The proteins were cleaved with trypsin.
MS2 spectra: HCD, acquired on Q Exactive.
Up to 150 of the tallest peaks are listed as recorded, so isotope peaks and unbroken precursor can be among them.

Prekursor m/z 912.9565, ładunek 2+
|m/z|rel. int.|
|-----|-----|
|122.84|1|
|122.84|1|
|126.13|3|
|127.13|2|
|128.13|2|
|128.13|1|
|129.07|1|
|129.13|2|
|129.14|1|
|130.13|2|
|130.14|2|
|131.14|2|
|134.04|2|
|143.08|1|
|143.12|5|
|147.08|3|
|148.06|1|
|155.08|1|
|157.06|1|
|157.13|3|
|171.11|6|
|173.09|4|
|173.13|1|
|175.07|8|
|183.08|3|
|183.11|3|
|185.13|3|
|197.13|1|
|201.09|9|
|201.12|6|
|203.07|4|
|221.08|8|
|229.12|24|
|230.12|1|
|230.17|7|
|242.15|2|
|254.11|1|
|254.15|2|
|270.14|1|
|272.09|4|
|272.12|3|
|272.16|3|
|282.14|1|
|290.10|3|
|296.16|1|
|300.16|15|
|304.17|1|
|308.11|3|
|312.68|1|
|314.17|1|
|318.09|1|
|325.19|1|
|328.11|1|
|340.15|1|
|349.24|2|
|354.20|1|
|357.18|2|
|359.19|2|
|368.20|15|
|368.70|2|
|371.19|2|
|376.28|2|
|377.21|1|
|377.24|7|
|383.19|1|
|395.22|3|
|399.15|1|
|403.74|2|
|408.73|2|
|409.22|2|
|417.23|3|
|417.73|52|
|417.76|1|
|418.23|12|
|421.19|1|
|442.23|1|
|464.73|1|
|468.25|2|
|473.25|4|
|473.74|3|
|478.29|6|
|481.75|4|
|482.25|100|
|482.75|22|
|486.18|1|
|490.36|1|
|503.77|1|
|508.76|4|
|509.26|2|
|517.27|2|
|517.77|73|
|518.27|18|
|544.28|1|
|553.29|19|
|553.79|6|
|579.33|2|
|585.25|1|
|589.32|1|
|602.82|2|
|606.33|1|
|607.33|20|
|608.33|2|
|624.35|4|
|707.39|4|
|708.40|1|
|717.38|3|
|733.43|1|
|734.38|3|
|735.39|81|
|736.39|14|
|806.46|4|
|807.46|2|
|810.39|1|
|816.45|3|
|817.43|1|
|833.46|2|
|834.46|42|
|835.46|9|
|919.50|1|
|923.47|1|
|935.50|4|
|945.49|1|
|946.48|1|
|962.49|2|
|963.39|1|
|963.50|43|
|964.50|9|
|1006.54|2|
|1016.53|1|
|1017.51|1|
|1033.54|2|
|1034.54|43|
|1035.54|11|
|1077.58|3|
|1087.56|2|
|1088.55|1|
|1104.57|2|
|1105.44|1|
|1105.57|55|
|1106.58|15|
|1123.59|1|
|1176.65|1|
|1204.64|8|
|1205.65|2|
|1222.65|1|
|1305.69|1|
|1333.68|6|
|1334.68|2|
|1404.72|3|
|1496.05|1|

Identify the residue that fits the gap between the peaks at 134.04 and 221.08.
The match is serine (S): gap 87.04, residue mass 87.03.

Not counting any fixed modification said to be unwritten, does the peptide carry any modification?
Yes, this peptide carries a TMT 6/10/11-plex tag on the N-terminus.

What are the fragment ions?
{"134.04": "y1 +D", "221.08": "y2 +S", "308.11": "y3 +S", "421.19": "y4 +L", "377.24": "b1 +(+229.16)-F", "478.29": "b2 +T", "607.33": "b3 +E", "735.39": "b4 +Q", "834.46": "b5 +V", "963.50": "b6 +E", "1034.54": "b7 +A", "1105.57": "b8 +A", "1204.64": "b9 +V", "1333.68": "b10 +E", "1404.72": "b11 +A", "203.07": "y2-H2O", "290.10": "y3-H2O", "589.32": "b3-H2O", "717.38": "b4-H2O", "816.45": "b5-H2O", "817.43": "b5-NH3", "945.49": "b6-H2O", "946.48": "b6-NH3", "1016.53": "b7-H2O", "1017.51": "b7-NH3", "1087.56": "b8-H2O", "349.24": "a1", "579.33": "a3", "707.39": "a4", "806.46": "a5", "935.50": "a6", "1006.54": "a7", "1077.58": "a8", "1176.65": "a9", "1305.69": "a10", "143.08": "internal AA", "143.12": "internal AV-CO", "147.08": "internal SS-CO", "157.06": "internal SS-H2O", "157.13": "internal AL-CO", "171.11": "internal AV", "173.09": "internal EA-CO", "173.13": "internal LS-CO", "175.07": "internal SS", "183.08": "internal EA-H2O", "183.11": "internal LS-H2O", "185.13": "internal AL", "201.09": "internal EA", "201.12": "internal LS", "229.12": "internal VE", "242.15": "internal AAV", "254.11": "internal EAA-H2O", "254.15": "internal ALS-H2O", "272.12": "internal EAA", "272.16": "internal ALS", "282.14": "internal VEA-H2O", "296.16": "internal EAL-H2O", "300.16": "internal VEA", "314.17": "internal EAL", "357.18": "internal EQV", "359.19": "internal ALSS", "371.19": "internal VEAA", "230.17": "intact tag", "126.13": "tag reporter", "127.13": "tag reporter", "128.13": "tag reporter", "128.13": "tag reporter", "129.13": "tag reporter", "129.14": "tag reporter", "130.13": "tag reporter", "130.14": "tag reporter", "131.14": "tag reporter", "230.12": "internal VE isotope", "608.33": "b3 isotope", "708.40": "a4 isotope", "736.39": "b4 isotope", "807.46": "a5 isotope", "835.46": "b5 isotope", "964.50": "b6 isotope", "1035.54": "b7 isotope", "1088.55": "b8-H2O isotope", "1106.58": "b8 isotope", "1205.65": "b9 isotope", "1334.68": "b10 isotope"}

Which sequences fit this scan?
(+229.16)-FTEQVEAAVEALSSD - almost certain

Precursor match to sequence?
From the calculated m/z, 912.9569, an error of -0.4 ppm follows.